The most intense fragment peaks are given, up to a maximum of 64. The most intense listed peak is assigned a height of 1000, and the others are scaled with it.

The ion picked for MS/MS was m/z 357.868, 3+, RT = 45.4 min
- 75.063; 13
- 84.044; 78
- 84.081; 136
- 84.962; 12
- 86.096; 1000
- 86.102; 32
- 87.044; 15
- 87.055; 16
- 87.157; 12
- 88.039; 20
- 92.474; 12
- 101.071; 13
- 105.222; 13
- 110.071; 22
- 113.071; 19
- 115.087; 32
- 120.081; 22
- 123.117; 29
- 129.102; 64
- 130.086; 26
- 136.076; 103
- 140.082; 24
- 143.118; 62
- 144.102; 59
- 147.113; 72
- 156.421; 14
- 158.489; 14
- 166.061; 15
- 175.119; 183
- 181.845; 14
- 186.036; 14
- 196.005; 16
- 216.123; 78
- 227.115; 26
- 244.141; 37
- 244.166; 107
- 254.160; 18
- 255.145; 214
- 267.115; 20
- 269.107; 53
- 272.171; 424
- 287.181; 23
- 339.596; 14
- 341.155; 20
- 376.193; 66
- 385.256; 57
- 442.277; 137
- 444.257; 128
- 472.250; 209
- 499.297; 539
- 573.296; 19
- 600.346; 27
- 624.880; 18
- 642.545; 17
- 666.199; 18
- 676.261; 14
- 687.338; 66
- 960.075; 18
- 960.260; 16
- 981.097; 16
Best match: SRDITGGLPR
Certainty: confident, 99%
Runners-up: n/a
PTMs: none | Chemical formula: C44H78N16O15 | Monoisotopic mass: 1070.5833 Da | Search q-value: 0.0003 | Protein's organism: Helicobacter pylori | Stretches of unproven order: S1-R2, D3-I4
Fragment ions:
- 75.063; 13 [unknown]
- 84.044; 78 [unknown]
- 84.081; 136 [unknown]
- 84.962; 12 [unknown]
- 86.096; 1000 [immonium L/I]
- 86.102; 32 [unknown]
- 87.044; 15 [unknown]
- 87.055; 16 [unknown]
- 87.157; 12 [unknown]
- 88.039; 20 [immonium D]
- 92.474; 12 [unknown]
- 101.071; 13 [unknown]
- 105.222; 13 [unknown]
- 110.071; 22 [unknown]
- 113.071; 19 [unknown]
- 115.087; 32 [unknown]
- 120.081; 22 [unknown]
- 123.117; 29 [unknown]
- 129.102; 64 [unknown]
- 130.086; 26 [unknown]
- 136.076; 103 [unknown]
- 140.082; 24 [unknown]
- 143.118; 62 [unknown]
- 144.102; 59 [unknown]
- 147.113; 72 [unknown]
- 156.421; 14 [unknown]
- 158.489; 14 [unknown]
- 166.061; 15 [unknown]
- 175.119; 183 [y1]
- 181.845; 14 [unknown]
- 186.036; 14 [unknown]
- 196.005; 16 [unknown]
- 216.123; 78 [unknown]
- 227.115; 26 [b2-17]
- 244.141; 37 [b2]
- 244.166; 107 [unknown]
- 254.160; 18 [y2-18]
- 255.145; 214 [y2-17]
- 267.115; 20 [unknown]
- 269.107; 53 [unknown]
- 272.171; 424 [y2]
- 287.181; 23 [unknown]
- 339.596; 14 [unknown]
- 341.155; 20 [b3-18]
- 376.193; 66 [unknown]
- 385.256; 57 [y3]
- 442.277; 137 [y4]
- 444.257; 128 [a4]
- 472.250; 209 [b4]
- 499.297; 539 [y5]
- 573.296; 19 [b5]
- 600.346; 27 [y6]
- 624.880; 18 [unknown]
- 642.545; 17 [unknown]
- 666.199; 18 [unknown]
- 676.261; 14 [unknown]
- 687.338; 66 [b7]
- 960.075; 18 [unknown]
- 960.260; 16 [unknown]
- 981.097; 16 [unknown]

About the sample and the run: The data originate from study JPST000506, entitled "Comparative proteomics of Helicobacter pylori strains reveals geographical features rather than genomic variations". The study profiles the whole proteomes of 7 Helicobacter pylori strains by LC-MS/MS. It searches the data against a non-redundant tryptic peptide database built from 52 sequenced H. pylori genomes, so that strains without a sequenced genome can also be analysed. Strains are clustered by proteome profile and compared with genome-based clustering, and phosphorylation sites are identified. Sample conditions: organism: Helicobacter pylori. Proteins were digested with trypsin.